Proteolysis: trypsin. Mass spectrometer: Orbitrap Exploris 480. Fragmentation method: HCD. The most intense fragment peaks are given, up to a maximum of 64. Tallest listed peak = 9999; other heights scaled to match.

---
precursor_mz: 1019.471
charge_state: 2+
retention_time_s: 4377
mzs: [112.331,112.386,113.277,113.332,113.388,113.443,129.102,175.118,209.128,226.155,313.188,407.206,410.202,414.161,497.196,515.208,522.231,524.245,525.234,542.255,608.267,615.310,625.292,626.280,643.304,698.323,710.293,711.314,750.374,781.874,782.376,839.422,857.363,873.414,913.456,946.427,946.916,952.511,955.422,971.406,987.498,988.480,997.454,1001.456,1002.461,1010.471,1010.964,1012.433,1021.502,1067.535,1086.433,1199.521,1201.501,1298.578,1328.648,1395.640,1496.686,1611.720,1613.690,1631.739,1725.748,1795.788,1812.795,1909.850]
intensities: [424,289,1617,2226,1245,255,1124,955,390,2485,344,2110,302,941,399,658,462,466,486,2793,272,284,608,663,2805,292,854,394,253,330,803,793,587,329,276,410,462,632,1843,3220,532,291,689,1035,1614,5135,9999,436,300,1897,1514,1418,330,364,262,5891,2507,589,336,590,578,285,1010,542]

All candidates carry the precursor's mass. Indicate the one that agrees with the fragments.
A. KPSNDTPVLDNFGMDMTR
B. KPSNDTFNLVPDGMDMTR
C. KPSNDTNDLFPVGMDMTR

Chosen: A (KPSNDTPVLDNFGMDMTR).

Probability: 99%
Labelled peaks: 175.118 [y(1)], 209.128 [b(2)-NH3], 226.155 [b(2)], 313.188 [b(3)], 407.206 [y(3)], 410.202 [b(4)-NH3], 414.161 [int. PSND], 515.208 [int. PSNDT], 522.231 [y(4)], 524.245 [b(5)-H2O], 525.234 [b(5)-NH3], 542.255 [b(5)], 615.310 [a(6)], 625.292 [b(6)-H2O], 626.280 [b(6)-NH3], 643.304 [b(6)], 698.323 [y(12)++], 710.293 [y(6)], 839.422 [b(8)], 857.363 [y(7)], 946.427 [y(17)-H2O++], 946.916 [y(17)-NH3++], 952.511 [b(9)], 955.422 [y(17)++], 971.406 [y(8)], 1010.471 [precursor-H2O++], 1010.964 [precursor-NH3++], 1067.535 [b(10)], 1086.433 [y(9)], 1199.521 [y(10)], 1298.578 [y(11)], 1328.648 [b(12)], 1395.640 [y(12)], 1496.686 [y(13)], 1611.720 [y(14)], 1631.739 [b(15)], 1725.748 [y(15)], 1812.795 [y(16)], 1909.850 [y(17)]